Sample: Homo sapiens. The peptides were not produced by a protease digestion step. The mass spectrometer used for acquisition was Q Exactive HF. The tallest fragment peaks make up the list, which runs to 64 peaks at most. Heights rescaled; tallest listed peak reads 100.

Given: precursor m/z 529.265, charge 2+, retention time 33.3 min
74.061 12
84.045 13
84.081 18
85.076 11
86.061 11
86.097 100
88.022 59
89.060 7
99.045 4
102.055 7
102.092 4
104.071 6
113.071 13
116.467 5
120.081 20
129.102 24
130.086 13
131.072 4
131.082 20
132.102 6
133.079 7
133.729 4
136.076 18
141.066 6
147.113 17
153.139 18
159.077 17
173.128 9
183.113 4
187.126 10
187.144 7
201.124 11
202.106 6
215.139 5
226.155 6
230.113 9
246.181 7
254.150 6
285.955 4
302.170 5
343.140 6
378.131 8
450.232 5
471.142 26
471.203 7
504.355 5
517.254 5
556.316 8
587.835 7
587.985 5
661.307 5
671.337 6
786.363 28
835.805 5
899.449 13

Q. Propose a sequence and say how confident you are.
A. GTLDDFYVK
Conf.: 99%
Runners-up: nothing close

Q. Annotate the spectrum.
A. 74.061: imm T, 84.081: imm K-NH3, 86.097: imm L/I, 120.081: imm F, 129.102: y1-H2O, 130.086: y1-NH3, 131.082: a2, 136.076: imm Y, 141.066: b2-H2O, 147.113: y1, 159.077: b2, 187.144: internal TL-CO, 215.139: internal TL, 246.181: y2, 254.150: b3-H2O, 378.131: internal DDF, 450.232: y7²⁺, 556.316: y4, 671.337: y5, 786.363: y6, 899.449: y7

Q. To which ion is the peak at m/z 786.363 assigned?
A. At m/z 786.363 the ion is y6, which denotes the last 6 residues (DDFYVK), charge 1+.

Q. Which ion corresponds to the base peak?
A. At m/z 86.097 the ion is imm L/I, which denotes the immonium ion of leucine or isoleucine.